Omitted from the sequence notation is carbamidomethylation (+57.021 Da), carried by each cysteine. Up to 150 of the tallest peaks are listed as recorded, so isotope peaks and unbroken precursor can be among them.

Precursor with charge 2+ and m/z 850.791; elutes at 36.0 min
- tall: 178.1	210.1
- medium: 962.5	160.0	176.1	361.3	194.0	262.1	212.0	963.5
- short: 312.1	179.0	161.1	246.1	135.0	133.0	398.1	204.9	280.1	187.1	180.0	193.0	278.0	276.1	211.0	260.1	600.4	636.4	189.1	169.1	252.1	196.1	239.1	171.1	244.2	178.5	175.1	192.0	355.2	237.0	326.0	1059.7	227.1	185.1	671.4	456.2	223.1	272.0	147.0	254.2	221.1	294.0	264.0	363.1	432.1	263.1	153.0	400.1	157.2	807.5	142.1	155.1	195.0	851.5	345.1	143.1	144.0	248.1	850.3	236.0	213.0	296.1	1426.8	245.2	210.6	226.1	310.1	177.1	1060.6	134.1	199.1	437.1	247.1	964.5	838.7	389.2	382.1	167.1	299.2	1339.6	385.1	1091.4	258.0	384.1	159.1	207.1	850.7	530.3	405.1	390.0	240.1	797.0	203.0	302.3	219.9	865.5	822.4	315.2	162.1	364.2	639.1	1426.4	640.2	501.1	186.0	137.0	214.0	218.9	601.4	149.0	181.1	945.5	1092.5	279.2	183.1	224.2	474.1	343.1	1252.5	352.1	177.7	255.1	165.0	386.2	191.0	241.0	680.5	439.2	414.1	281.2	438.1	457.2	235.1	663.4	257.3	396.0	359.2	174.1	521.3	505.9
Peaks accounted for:
y1 +R 175.1
y2 +W 361.3
y4 +CD 636.4
y7 +PND 962.5
b2 +DC 276.1
b3 +S 363.1
y1-H2O 157.2
b3-H2O 345.1
b4-H2O 432.1
a2 248.1
y7 iso1 963.5
Peptide candidates:
* DCSSCEPNDCDWR (probable)
Modified residues: only the fixed ones | Monoisotopic mass: 1699.5661 Da | Share of listed intensity explained: 11% | Cleavages seen: 6 of 12 | Neutral mass: 1699.567 Da | Residues the ladder does not order: D1-C2, S4-E6, P7-D9, C10-D11

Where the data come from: The protease used was trypsin. Which fragmentation method? HCD. Fragments were measured at unit resolution, so match them within 0.5 m/z.